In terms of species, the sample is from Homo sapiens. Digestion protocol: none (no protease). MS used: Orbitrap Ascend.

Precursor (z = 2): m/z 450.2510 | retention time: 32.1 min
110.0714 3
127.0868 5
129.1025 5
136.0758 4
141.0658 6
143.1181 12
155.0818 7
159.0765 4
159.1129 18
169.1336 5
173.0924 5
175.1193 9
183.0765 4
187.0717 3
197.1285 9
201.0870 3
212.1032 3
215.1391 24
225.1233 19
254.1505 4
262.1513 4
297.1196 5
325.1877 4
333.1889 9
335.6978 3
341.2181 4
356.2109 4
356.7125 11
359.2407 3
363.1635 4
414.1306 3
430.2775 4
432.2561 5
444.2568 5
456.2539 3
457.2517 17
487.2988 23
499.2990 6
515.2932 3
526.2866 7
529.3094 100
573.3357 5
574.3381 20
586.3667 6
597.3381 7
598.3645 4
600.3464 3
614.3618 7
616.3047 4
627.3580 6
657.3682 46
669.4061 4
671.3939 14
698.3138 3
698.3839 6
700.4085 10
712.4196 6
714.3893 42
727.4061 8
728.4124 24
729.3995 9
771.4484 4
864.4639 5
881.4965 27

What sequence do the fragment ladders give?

Neutral mass 898.487 Da (precursor m/z 450.2510, 2+).

From a start of water plus a proton (19.018), the y ions read from the C-terminal end:
y1 175.1193: +156.1015 = R
y2 262.1513: +87.0320 = S
y3 333.1889: +71.0376 = A
y4 432.2561: +99.0672 = V
y5 529.3094: +97.0533 = P
y6 600.3464: +71.0370 = A
y7 657.3682: +57.0218 = G
The gap from the last y ion to the whole peptide (MH+) is 242.13, which corresponds to a gap (could be E + L/I, or K + N, in either order)

So far the sequence reads (242.13 Da)GAPVASR, with masses in place of the unread parts.

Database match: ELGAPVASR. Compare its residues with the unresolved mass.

- EL: calculated 242.127, observed 242.13
The whole peptide comes to 898.487 Da, against 898.487 measured.

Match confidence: high, 99%
Explained peaks:
175.1193,y1 +R
262.1513,y2 +S
333.1889,y3 +A
432.2561,y4 +V
529.3094,y5 +P
600.3464,y6 +A
657.3682,y7 +G
225.1233,b2-18
215.1391,a2
325.1877,internal-GAPV